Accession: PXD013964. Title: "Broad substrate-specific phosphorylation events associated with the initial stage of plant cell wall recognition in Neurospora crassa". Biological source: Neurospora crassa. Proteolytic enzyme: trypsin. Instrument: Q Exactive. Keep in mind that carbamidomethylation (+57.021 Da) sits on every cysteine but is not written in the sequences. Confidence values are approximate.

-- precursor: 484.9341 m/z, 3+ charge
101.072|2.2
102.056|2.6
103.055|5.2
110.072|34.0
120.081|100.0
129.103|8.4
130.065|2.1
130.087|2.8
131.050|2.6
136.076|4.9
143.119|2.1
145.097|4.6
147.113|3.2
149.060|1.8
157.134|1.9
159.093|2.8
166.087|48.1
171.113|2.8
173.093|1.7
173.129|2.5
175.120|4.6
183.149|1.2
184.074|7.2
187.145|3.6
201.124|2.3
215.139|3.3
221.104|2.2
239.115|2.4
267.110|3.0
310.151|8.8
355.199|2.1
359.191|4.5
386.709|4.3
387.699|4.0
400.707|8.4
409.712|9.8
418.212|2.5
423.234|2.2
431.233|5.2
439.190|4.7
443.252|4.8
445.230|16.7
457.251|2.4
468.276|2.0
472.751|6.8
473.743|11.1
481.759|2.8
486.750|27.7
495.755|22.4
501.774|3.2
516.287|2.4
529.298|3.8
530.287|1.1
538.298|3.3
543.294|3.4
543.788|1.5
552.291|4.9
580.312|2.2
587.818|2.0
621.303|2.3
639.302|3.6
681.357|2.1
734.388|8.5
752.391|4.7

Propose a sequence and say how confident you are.
1. TAHELSLHTIAIF, 0.99

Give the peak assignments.
166.087 y(1) +F
173.093 b(2) +TA
310.151 b(3) +H
439.190 b(4) +E
639.302 b(6) +LS
752.391 b(7) +L
445.230 b(8)++ +H
495.755 b(9)++ +T
552.291 b(10)++ +I
587.818 b(11)++ +A
621.303 b(6)-H2O
734.388 b(7)-H2O
486.750 b(9)-H2O++
543.294 b(10)-H2O++
145.097 a(2)
173.129 int LS-CO
187.145 int TI-CO
201.124 int LS
215.139 int TI
221.104 int HT-H2O
239.115 int HT
267.110 int HE
423.234 int HTIA
443.252 int ELSL
102.056 imm E
110.072 imm H
120.081 imm F

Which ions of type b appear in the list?
b2, b3, b4, b6, b7, b8, b9, b10 and b11.

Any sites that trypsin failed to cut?
No missed cleavages.

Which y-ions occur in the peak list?
y1.